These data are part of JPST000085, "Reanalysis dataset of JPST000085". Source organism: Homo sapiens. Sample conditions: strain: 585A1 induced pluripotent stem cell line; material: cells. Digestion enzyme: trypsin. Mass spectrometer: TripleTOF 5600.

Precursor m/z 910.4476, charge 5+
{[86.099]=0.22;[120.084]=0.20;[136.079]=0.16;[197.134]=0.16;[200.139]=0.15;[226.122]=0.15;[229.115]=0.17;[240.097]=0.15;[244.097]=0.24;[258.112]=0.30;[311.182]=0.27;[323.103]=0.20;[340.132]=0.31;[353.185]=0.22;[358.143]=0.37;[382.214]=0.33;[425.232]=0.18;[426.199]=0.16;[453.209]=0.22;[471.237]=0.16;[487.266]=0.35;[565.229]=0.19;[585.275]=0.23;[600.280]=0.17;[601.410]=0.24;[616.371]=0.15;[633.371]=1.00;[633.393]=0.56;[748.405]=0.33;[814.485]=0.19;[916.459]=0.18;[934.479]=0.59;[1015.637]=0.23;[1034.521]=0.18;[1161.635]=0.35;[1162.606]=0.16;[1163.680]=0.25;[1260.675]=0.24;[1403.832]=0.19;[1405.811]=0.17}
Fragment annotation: 86.10 immonium L/I, 120.08 immonium F, 244.10 b2, 358.14 b3, 453.21 b4-H2O, 487.27 internal PFNK, 633.37 y5, 748.41 y6, 916.46 y7-H2O, 934.48 y7, 1260.68 y10
Likeliest peptide: ENNIEQIYPVNAISFHNIHNTFATGGSDGFVNIWDPFNKK (prob. 60%)